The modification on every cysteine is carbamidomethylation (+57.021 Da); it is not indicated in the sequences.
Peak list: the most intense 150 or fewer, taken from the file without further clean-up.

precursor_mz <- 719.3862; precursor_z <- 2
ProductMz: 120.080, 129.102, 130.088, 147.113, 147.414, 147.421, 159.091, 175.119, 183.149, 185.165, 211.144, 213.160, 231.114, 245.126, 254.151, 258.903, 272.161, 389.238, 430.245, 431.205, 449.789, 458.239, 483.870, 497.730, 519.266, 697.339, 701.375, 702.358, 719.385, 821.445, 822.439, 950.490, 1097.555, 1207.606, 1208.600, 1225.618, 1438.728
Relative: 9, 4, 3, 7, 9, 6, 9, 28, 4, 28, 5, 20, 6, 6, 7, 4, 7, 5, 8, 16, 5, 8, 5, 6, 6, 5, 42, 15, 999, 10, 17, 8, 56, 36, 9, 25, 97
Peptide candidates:
#1 LVQFETSMLLEK, 99%
Elemental formula: C65H108N14O20S
Mass error: -0.5 ppm
Intensity explained: 79%
Order not fixed by the main ion series: L1-V2, T6-L9, L10-E11
Peak labels: 147.113 y1 +K, 389.238 y3 +LE, 821.445 y7, 950.490 y8 +E, 1097.555 y9 +F, 1225.618 y10 +Q, 213.160 b2 +LV, 129.102 y1-H2O, 130.088 y1-NH3, 1207.606 y10-H2O, 185.165 a2, 719.385 parent^2, 120.080 immonium F, 1208.600 y10-H2O isotope

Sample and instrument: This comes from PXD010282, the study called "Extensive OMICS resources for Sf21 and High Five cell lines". Species listed for the study: Spodoptera frugiperda and Trichoplusia ni. Sample details: strain: High Five; material: cells; extract: tryptic peptides, high pH reversed-phase prefractionated; method: MaxQuant Andromeda peak list, HCD FTMS. For digestion, trypsin was used. Multiply charged fragments may be listed at their singly charged m/z, since the data were charge-deconvoluted.